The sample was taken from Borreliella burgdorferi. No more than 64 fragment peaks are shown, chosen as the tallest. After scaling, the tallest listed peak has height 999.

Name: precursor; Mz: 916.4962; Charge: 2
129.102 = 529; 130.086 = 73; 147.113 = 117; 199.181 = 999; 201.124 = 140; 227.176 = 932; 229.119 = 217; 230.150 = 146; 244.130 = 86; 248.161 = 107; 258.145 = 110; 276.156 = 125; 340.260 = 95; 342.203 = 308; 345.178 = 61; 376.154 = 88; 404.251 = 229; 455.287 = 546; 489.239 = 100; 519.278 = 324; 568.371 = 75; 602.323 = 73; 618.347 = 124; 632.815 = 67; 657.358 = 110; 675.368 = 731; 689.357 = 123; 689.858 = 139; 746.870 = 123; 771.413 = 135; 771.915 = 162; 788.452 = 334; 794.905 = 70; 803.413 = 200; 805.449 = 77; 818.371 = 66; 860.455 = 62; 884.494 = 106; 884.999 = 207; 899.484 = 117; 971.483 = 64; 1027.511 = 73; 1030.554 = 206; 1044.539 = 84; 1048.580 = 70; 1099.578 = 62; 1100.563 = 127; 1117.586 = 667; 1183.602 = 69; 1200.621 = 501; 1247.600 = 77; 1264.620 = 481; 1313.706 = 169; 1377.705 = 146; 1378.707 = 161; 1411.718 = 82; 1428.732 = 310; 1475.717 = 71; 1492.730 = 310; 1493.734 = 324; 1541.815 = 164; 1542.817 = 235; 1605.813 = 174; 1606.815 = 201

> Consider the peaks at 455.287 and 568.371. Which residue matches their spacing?
The gap is 113.084, which matches leucine or isoleucine (L/I), residue mass 113.084.

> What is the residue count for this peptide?
16 residues long.

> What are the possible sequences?
LIIDIM(+15.99)SNQIGVDKEK (almost certain)

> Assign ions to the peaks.
y1-H2O+ at 129.102, y1-NH3+ at 130.086, y1+ at 147.113, a2+ at 199.181, ID-CO internal at 201.124, b2+ at 227.176, ID internal at 229.119, DK internal at 244.130, y2-H2O+ at 258.145, y2+ at 276.156, b3+ at 340.260, IID internal at 342.203, DIM(+15.99) internal at 376.154, y3+ at 404.251, b4+ at 455.287, IDIM(+15.99) internal at 489.239, y4+ at 519.278, b5+ at 568.371, y5+ at 618.347, y11++ at 632.815, y6-H2O+ at 657.358, y6+ at 675.368, y12++ at 689.357, y12++ isotope at 689.858, y13++ at 746.870, y14-CH4SO++ at 771.413, y14-CH4SO++ isotope at 771.915, y7+ at 788.452, y14-NH3++ at 794.905, y14++ at 803.413, parent-CH4SO++ at 884.494, parent-CH4SO++ isotope at 884.999, b9-NH3+ at 1027.511, y9+ at 1030.554, b9+ at 1044.539, y10-H2O+ at 1099.578, y10-NH3+ at 1100.563, y10+ at 1117.586, y11-CH4SO+ at 1200.621, y11-NH3+ at 1247.600, y11+ at 1264.620, b12+ at 1313.706, y12+ at 1377.705, y12+ isotope at 1378.707, b13-NH3+ at 1411.718, b13+ at 1428.732, y13-NH3+ at 1475.717, y13+ at 1492.730, y13+ isotope at 1493.734, y14-CH4SO+ at 1541.815, y14-CH4SO+ isotope at 1542.817, y14+ at 1605.813, y14+ isotope at 1606.815

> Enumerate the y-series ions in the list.
y1, y2, y3, y4, y5, y6, y7, y9, y10, y11, y12, y13 and y14.